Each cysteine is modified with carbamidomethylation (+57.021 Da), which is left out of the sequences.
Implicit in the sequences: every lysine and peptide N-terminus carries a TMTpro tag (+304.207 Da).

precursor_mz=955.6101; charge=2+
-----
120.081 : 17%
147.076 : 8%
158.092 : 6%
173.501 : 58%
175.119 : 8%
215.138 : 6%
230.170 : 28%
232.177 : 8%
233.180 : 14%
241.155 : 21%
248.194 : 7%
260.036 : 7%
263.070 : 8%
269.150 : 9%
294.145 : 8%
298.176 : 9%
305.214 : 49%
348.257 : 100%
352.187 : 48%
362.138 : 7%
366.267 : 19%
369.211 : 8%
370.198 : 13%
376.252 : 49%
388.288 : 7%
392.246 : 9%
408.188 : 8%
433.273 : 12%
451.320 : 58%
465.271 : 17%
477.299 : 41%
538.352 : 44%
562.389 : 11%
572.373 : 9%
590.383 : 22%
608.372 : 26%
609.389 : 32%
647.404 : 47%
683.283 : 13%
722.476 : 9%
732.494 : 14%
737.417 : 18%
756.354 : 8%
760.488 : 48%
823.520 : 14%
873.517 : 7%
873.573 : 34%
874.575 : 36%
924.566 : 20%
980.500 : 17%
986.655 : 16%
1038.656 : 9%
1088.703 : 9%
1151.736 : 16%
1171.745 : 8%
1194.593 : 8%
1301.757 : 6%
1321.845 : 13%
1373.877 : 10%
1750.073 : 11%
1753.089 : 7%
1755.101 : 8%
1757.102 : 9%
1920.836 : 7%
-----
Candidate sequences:
- ATIGILITTIASK - 0.99
Modifications: only the fixed ones; Calculated mass: 1909.2109 Da; Precursor error: -2.7 ppm; Intensity explained: 54%; Bond coverage: 12 of 12; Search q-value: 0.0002; Organism: Rattus norvegicus; Neutral mass: 1909.206 Da; Order taken from the database: none
Marked peaks:
-----
120.081 : 17% <none>
147.076 : 8% <none>
158.092 : 6% <none>
173.501 : 58% <none>
175.119 : 8% <none>
215.138 : 6% <TI internal>
230.170 : 28% <none>
232.177 : 8% <none>
233.180 : 14% <none>
241.155 : 21% <none>
248.194 : 7% <none>
260.036 : 7% <none>
263.070 : 8% <none>
269.150 : 9% <none>
294.145 : 8% <none>
298.176 : 9% <none>
305.214 : 49% <cleaved tag>
348.257 : 100% <a1>
352.187 : 48% <none>
362.138 : 7% <none>
366.267 : 19% <none>
369.211 : 8% <none>
370.198 : 13% <none>
376.252 : 49% <b1>
388.288 : 7% <none>
392.246 : 9% <none>
408.188 : 8% <none>
433.273 : 12% <none>
451.320 : 58% <y1>
465.271 : 17% <none>
477.299 : 41% <b2>
538.352 : 44% <y2>
562.389 : 11% <a3>
572.373 : 9% <b3-H2O>
590.383 : 22% <b3>
608.372 : 26% <none>
609.389 : 32% <y3>
647.404 : 47% <b4>
683.283 : 13% <none>
722.476 : 9% <y4>
732.494 : 14% <a5>
737.417 : 18% <none>
756.354 : 8% <none>
760.488 : 48% <b5>
823.520 : 14% <y5>
873.517 : 7% <none>
873.573 : 34% <b6>
874.575 : 36% <b6 iso1>
924.566 : 20% <y6>
980.500 : 17% <none>
986.655 : 16% <b7>
1038.656 : 9% <none>
1088.703 : 9% <none>
1151.736 : 16% <none>
1171.745 : 8% <none>
1194.593 : 8% <none>
1301.757 : 6% <none>
1321.845 : 13% <none>
1373.877 : 10% <none>
1750.073 : 11% <none>
1753.089 : 7% <none>
1755.101 : 8% <none>
1757.102 : 9% <none>
1920.836 : 7% <none>
-----

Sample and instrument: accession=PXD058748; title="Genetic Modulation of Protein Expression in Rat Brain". The sample is from Rattus norvegicus. Proteins were digested with trypsin. Instrument and fragmentation method: Orbitrap Fusion, HCD.